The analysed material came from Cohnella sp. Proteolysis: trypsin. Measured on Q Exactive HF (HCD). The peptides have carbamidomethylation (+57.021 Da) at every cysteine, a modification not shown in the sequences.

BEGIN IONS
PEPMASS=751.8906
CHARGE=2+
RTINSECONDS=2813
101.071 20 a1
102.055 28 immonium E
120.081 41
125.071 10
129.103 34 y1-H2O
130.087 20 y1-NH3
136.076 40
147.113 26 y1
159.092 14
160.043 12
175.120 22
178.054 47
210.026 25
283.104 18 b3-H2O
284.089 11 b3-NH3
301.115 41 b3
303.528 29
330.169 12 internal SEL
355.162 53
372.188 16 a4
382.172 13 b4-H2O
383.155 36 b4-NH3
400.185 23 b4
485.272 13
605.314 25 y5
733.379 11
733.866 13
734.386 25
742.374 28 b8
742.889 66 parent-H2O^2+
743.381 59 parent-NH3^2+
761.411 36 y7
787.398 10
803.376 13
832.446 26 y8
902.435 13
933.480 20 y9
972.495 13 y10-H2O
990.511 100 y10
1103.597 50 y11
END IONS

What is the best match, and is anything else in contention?
QGDVLGTAGVSELEK
How sure: near certain

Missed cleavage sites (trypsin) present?
None present.

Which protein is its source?
M23 family metallopeptidase (KB449_35410, A0ABT6TTU0, Cohnella hashimotonis), residues 205 to 219.

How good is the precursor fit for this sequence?
The theoretical value, m/z 751.8885, yields a relative error of +2.8 ppm.

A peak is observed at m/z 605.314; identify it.
The peak at m/z 605.314 is the ion y5, which here means the last 5 residues (SELEK), charge 1+.